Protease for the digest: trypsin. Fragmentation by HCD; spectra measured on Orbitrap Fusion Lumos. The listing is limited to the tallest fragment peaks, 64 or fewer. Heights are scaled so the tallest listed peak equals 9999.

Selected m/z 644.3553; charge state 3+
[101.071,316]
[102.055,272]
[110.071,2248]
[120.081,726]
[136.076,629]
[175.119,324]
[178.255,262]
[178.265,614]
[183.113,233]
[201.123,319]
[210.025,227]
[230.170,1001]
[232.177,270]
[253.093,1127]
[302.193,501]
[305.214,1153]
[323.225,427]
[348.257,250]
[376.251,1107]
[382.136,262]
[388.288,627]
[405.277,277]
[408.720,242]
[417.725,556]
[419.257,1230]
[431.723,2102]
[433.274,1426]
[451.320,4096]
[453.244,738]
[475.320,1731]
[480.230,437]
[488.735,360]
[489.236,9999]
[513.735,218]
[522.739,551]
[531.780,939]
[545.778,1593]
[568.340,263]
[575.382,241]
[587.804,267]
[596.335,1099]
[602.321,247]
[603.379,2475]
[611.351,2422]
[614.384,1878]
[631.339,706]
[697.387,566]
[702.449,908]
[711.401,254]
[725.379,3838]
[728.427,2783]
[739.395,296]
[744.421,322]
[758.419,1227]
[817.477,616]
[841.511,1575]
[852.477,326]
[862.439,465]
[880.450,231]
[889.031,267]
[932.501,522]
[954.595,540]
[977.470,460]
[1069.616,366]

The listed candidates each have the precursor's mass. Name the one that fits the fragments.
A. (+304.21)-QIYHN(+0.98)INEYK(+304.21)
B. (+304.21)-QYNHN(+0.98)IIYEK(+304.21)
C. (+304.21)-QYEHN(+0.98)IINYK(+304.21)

Final answer: C, (+304.21)-QYEHN(+0.98)IINYK(+304.21). Matches (b and y ions) = 3 for A, 4 for B and 15 for C.

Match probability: 99%
Annotated peaks: 451.320: y1 +K(+304.21); 614.384: y2 +Y; 728.427: y3 +N; 841.511: y4 +I; 954.595: y5 +I; 1069.616: y6 +N(+0.98); 433.274: b1 +(+304.21)-Q; 596.335: b2 +Y; 725.379: b3 +E; 862.439: b4 +H; 431.723: b4(2+); 977.470: b5 +N(+0.98); 489.236: b5(2+); 545.778: b6(2+) +I; 602.321: b7(2+) +I; 711.401: y3-NH3; 480.230: b5-H2O(2+); 405.277: a1; 568.340: a2; 697.387: a3; 253.093: int(HN(+0.98)); 382.136: int(EHN(+0.98)); 101.071: imm(Q); 102.055: imm(E); 110.071: imm(H); 136.076: imm(Y); 305.214: cleaved tag